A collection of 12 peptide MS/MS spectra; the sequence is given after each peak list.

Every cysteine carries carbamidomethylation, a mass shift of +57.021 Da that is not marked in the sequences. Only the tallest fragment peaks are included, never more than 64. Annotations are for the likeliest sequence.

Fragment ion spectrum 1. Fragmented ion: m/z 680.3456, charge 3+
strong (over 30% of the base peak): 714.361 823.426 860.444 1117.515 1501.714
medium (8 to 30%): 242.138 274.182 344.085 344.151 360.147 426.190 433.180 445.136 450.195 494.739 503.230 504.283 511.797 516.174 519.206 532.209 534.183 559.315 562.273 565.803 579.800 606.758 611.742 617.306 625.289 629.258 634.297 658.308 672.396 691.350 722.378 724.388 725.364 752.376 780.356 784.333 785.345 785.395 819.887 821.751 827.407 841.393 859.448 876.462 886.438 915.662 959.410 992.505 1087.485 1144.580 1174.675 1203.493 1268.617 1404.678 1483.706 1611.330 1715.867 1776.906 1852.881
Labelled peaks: y6 = 722.378, y7 +T = 823.426, y11^2 = 634.297, y12 +H = 1404.678, y13 +P = 1501.714, y15 +FK = 1776.906, b8^2 = 494.739, b9 +E = 1117.515, y3-NH3 = 450.195, y13-H2O = 1483.706, b15-H2O^2 = 859.448
Sequence: YVFKPHTDEVTALAYER, very likely, 90%
Explained intensity: 23% | Measured neutral mass: 2038.015 Da

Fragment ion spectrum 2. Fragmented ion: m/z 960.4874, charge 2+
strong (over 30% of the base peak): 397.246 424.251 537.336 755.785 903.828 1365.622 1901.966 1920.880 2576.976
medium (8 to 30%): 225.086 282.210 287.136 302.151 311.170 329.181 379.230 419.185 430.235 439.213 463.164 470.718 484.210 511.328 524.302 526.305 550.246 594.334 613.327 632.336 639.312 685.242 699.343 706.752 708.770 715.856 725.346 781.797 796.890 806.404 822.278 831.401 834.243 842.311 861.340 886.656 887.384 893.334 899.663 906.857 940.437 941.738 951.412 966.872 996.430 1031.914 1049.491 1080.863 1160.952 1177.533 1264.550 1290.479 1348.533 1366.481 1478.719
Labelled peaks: y4 = 430.235, y6 +TT = 632.336, y8 +SS = 806.404, y10 +EN = 1049.491, y11 +Q = 1177.533, y13 +TS = 1365.622, y14 +L = 1478.719, b3 +LQS = 329.181, y16-NH3^2 = 831.401, b3-H2O = 311.170, b4-H2O = 424.251, b5-H2O = 537.336
Sequence: LQSLLTSQENSSTTSPAR, very likely, 90%
Explained intensity: 24% | Measured neutral mass: 1918.960 Da

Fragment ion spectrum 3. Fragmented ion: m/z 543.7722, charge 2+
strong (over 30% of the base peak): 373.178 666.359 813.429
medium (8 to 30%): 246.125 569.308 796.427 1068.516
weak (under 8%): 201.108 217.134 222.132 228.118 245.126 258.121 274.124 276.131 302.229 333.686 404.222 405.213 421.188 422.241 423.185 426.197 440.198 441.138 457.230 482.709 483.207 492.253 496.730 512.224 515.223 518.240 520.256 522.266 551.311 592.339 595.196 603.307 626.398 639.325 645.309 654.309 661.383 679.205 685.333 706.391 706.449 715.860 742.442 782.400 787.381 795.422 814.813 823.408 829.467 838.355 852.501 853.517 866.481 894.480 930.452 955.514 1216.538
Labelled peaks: y3 +QFK = 422.241, y4 +F = 569.308, y5 +P = 666.359, y5^2 = 333.686, y6 +F = 813.429, b2 +CI = 274.124, b3 +F = 421.188, b4 +P = 518.240, y3-NH3 = 405.213, a2 = 246.125, internal-FP-CO = 217.134, internal-FP = 245.126, internal-FPFQ = 520.256
Sequence: CIFPFQFK, near certain, 98%
Explained intensity: 54% | Measured neutral mass: 1085.530 Da

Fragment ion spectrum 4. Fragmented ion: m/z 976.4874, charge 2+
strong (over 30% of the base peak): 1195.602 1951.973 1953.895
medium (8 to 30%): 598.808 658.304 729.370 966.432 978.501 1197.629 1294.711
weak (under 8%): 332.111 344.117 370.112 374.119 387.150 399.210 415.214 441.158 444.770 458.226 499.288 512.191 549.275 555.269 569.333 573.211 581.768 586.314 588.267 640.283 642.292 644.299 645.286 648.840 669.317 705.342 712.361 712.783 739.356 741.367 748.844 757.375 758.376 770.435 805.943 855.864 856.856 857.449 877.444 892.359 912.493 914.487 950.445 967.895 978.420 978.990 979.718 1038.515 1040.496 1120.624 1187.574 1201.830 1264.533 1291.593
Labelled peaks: y3 +SHR = 399.210, y8 = 912.493, y11 +PAD = 1195.602, b4 = 458.226, b6 +EA = 658.304, b7 +V = 757.375, b10 +PAD = 1040.496, b7-H2O = 739.356, p = 1951.973
Sequence: LSQEEAVPADLSALESHR, very likely, 90%
Explained intensity: 38% | Measured neutral mass: 1950.960 Da

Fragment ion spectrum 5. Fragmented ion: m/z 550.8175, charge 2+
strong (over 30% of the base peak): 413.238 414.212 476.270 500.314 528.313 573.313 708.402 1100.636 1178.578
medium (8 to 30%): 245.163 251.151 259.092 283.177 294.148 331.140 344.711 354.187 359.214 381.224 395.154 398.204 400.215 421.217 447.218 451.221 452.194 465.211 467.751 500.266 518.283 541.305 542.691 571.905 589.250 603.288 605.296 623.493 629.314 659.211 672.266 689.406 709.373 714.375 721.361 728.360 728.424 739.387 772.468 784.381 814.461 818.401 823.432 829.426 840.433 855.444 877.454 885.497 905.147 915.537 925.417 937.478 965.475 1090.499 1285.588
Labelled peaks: y4 = 476.270, y5 +P = 573.313, y7 +QI = 814.461, y8 +A = 885.497, b5 = 528.313, b8 +PTE = 855.444, b4-NH3 = 398.204, b7-H2O = 708.402, b7-NH3 = 709.373, b9-NH3 = 937.478, a5 = 500.314
Sequence: KSAQIPTEVK, near certain, 99%
Explained intensity: 21% | Measured neutral mass: 1099.620 Da

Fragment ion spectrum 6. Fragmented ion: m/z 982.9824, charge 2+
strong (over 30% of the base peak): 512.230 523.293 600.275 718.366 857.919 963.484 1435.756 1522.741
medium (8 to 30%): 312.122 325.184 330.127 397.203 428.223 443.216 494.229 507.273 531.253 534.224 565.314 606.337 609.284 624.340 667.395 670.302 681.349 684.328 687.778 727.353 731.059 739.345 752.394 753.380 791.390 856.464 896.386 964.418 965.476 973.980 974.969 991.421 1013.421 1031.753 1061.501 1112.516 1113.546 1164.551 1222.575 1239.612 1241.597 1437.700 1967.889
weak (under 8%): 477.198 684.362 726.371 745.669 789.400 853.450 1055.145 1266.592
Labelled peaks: y5 = 523.293, y6 +T = 624.340, y7 +Q = 752.394, y8 +T = 853.450, y11 +QEE = 1239.612, y13^2 +PV = 718.366, y14 +S = 1522.741, b3 +EAE = 330.127, b4 +I = 443.216, b7 +SPV = 726.371, b10 +QEE = 1112.516, y6-H2O = 606.337, y11-NH3 = 1222.575, y14-NH3^2 = 753.380, b3-H2O = 312.122, b5-H2O = 512.230, b6-H2O = 609.284, b9-H2O = 965.476, p-H2O^2 = 973.980, internal-PVQ = 325.184
Sequence: EAEISPVQEETQTPGPPR, very likely, 90%
Explained intensity: 44% | Measured neutral mass: 1963.950 Da

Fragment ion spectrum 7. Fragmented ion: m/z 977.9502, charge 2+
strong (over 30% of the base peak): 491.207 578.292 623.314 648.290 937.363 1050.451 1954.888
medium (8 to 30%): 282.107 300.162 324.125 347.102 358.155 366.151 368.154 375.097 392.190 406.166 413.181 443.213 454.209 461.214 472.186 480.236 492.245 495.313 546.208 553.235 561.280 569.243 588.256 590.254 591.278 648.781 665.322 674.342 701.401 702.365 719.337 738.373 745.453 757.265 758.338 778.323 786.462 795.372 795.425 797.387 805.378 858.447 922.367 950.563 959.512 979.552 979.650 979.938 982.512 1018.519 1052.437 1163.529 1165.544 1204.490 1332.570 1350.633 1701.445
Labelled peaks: y3 +CFK = 454.209, y4 +H = 591.278, y5 +G = 648.290, y7 +CE = 937.363, y8 +I = 1050.451, y9 +I = 1163.529, b9 = 1018.519, y10-NH3 = 1332.570, p = 1954.888, internal-CEG = 347.102
Sequence: GQSFSVWIICEGHCFK, very likely, 90%
Explained intensity: 31% | Measured neutral mass: 1953.886 Da

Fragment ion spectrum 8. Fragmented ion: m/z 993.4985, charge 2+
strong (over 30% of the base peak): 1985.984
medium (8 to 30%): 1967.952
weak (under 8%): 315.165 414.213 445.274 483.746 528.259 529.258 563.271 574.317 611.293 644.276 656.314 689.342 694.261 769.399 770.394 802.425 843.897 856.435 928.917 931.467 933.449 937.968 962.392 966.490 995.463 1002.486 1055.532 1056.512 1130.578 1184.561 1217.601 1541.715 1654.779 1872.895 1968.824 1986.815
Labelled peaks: y4 = 445.274, y5 +E = 574.317, y6 +D = 689.342, y7 +L = 802.425, y8 +E = 931.467, y10 +QA = 1130.578, y11 +S = 1217.601, y16 = 1872.895, b3 +LHY = 414.213, b4 +N = 528.259, b5 +Q = 656.314, b6 +L = 769.399, b7 +S = 856.435, b9 +QA = 1055.532, b10 +E = 1184.561, b13 +LDE = 1541.715, b14 +L = 1654.779, y3-NH3 = 315.165, b8-H2O = 966.490, b8-H2O^2 = 483.746, p = 1985.984
Sequence: LHYNQLSQAELDELANK, near certain, 99%
Explained intensity: 79% | Measured neutral mass: 1984.982 Da

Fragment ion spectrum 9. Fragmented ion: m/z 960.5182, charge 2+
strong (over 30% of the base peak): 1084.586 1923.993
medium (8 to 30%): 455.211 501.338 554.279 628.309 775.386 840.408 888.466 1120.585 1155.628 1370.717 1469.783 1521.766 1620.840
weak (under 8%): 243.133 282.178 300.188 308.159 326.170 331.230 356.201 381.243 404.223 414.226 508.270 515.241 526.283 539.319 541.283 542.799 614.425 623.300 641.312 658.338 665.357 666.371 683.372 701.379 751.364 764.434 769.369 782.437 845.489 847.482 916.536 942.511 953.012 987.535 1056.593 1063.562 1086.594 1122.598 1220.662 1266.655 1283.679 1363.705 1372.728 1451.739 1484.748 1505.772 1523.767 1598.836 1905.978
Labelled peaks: y3 +IAK = 331.230, y5 +GI = 501.338, y6 +I = 614.425, y8 +CA = 845.489, y9 +A = 916.536, y10 +M[Oxidation] = 1063.562, y11 +G = 1120.585, y14 +GSV = 1363.705, y16 +GT = 1521.766, y17 +V = 1620.840, b3 +VSI = 300.188, b8 = 701.379, b3-H2O = 282.178, b4-H2O = 381.243, b6-H2O = 539.319, b8-H2O = 683.372, b9-H2O = 782.437
Sequence: VSIVGTGSVGM[Oxidation]ACAIGIIAK, very likely, 90%
Explained intensity: 15% | Measured neutral mass: 1919.022 Da

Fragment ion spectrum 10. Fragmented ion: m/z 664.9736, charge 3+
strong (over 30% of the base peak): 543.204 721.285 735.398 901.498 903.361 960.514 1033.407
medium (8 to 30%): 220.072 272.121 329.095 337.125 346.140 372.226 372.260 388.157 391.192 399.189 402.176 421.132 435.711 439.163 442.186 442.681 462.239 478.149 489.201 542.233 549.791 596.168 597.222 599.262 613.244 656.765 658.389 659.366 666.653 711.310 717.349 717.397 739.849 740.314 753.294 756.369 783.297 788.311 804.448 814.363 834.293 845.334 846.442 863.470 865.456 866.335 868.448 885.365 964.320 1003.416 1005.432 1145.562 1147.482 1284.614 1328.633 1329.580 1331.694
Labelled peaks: y3 +KPK = 372.260, y6 +ESF = 735.398, y7 +Q = 863.470, y8 +P = 960.514, y12^2 = 739.849, b8 = 1033.407, y6-H2O = 717.397, y7-NH3 = 846.442, b6-H2O = 721.285, b7-H2O^2 = 442.681, internal-TYH = 402.176
Sequence: YSTYHSYMPQESFKPK, very likely, 90%
Explained intensity: 26% | Measured neutral mass: 1991.899 Da

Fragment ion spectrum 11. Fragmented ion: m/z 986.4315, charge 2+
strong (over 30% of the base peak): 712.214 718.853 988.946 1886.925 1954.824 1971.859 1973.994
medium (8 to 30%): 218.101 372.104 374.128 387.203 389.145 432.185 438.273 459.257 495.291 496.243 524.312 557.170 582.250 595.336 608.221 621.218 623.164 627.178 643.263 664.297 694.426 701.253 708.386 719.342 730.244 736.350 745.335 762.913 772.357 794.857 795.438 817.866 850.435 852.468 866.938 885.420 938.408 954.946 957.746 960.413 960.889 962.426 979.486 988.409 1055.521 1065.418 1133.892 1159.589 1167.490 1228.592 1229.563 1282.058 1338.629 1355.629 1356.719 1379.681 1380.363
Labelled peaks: y5 = 595.336, y6 +V = 694.426, y9 +SNC = 1055.521, y12 +EGN = 1355.629, b3 +CLD = 389.145, p = 1971.859
Sequence: CLDNNEGNSNCVTYALK, very likely, 90%
Explained intensity: 14% | Measured neutral mass: 1970.848 Da

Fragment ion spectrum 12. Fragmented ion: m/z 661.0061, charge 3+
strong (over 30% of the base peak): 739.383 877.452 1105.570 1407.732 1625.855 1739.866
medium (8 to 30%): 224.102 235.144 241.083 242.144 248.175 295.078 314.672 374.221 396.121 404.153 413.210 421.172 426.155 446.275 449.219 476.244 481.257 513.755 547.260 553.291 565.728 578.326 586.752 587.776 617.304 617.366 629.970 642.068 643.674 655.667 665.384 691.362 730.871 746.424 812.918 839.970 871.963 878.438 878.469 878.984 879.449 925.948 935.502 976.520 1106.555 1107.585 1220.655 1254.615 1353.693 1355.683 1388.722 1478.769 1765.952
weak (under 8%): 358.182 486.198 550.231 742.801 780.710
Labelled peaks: y5 = 617.366, y6 +E = 746.424, y7 +M = 877.452, y8 +V = 976.520, y9 +E = 1105.570, y9^2 = 553.291, y13^2 = 739.383, y14^2 +F = 812.918, y15 +D = 1739.866, y12-H2O = 1388.722, y13-NH3^2 = 730.871, y16-NH3^2 = 925.948, internal-DFAS = 421.172
Sequence: LQDFASTIEVMEEGKKR, near certain, 99%
Explained intensity: 37% | Measured neutral mass: 1979.996 Da

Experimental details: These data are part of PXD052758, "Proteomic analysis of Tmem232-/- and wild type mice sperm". The sample was sourced from Mus musculus. The peptides come from proteins digested with trypsin. Tandem mass spectra were obtained on timsTOF Pro. Multiply charged fragments may be listed at their singly charged m/z, since the data were charge-deconvoluted.